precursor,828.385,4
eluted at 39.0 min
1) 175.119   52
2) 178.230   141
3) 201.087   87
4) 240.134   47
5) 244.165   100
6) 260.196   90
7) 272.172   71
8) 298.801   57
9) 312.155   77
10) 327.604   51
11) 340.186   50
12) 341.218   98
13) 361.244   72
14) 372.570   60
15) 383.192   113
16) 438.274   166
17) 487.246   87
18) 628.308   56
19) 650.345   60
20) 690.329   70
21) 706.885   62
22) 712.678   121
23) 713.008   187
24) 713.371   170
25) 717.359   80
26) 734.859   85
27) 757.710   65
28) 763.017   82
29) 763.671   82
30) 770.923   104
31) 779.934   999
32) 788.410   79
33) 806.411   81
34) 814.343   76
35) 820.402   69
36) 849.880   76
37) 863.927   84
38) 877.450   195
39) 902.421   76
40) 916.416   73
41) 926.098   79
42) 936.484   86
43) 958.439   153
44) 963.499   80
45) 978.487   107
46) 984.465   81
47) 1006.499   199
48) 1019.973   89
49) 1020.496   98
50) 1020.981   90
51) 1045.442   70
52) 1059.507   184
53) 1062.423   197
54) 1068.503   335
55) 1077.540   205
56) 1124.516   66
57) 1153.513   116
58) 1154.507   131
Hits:
- ESPRPPAAAEAPAGS[+79.9663]DGEDGGRRDFVEAPPPK [90%]
Molecular formula: C137H213N42O52P; Calculated monoisotopic mass: 3309.5052 Da; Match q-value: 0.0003
Fragment assignments: {"internal PAA": 240.134, "y2": 244.165, "y3": 341.218, "y4": 438.274, "y13++": 713.371, "b7-H2O": 717.359, "b8-H2O": 788.410, "b8": 806.411, "y16++": 863.927, "b9": 877.450, "b28+++": 958.439, "y19-H3PO4++": 984.465, "b10": 1006.499, "y20-H3PO4++": 1019.973, "b11-H2O": 1059.507, "y21-H3PO4++": 1068.503, "b11": 1077.540}

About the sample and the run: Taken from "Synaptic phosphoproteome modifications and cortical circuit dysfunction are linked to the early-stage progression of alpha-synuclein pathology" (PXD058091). Sample source (organism): Mus musculus. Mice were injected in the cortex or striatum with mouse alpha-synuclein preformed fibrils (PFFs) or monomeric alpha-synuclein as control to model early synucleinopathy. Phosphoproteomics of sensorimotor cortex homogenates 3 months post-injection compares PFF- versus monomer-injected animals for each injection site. Sample details: strain: C57; material: sensorimotor cortex homogenate; treatment: monomeric alpha-synuclein (control); time: 3 months post-injection; extract: phosphopeptide enrichment (PolyMAC). The proteins were cleaved with trypsin. MS/MS on Orbitrap Fusion Lumos, fragmentation by HCD.